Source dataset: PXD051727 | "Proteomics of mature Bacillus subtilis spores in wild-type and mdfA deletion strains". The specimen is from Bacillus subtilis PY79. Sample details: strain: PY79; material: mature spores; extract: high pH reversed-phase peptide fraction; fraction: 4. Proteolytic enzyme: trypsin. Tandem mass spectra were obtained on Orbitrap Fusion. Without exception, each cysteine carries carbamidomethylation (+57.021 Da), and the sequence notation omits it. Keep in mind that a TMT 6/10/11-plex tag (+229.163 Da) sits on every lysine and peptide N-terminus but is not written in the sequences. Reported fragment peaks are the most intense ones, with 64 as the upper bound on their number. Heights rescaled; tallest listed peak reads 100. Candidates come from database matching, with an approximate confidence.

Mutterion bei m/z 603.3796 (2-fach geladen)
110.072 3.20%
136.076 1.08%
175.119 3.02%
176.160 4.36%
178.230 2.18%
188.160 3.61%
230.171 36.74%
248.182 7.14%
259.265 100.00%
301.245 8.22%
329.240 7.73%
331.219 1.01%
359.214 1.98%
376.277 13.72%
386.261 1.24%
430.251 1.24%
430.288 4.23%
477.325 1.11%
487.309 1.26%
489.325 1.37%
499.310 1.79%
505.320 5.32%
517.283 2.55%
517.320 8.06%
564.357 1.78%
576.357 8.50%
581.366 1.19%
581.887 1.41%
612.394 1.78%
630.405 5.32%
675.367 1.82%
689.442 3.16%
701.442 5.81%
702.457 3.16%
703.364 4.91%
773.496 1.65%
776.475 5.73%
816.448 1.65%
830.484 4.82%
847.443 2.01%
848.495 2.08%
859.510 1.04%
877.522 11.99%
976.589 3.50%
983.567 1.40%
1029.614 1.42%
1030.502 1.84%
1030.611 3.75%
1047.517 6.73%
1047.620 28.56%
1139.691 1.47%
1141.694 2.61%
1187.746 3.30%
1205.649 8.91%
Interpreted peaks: y(1) = 376.277, y(2) = 505.320, y(3) = 576.357, y(4) = 689.442, y(5) = 776.475, y(6) = 877.522, b(1) = 329.240, b(2) = 430.288, b(3) = 517.320, b(4) = 630.405, b(5) = 701.442, b(6) = 830.484, y(2)-H2O = 487.309, y(6)-H2O = 859.510, b(3)-H2O = 499.310, b(4)-H2O = 612.394, a(1) = 301.245, a(3) = 489.325, cleaved tag = 230.171
Likeliest peptide: VTSIAEK
Probability correct: 99%
PTMs: only the fixed ones; Formula: C48[13C]8H98N10[15N]2O16; Calculated monoisotopic mass: 1204.7433 Da; Error: +1.1 ppm; Bonds covered: 6 of 6; Measured neutral mass: 1204.745 Da; Order not shown by the fragments: none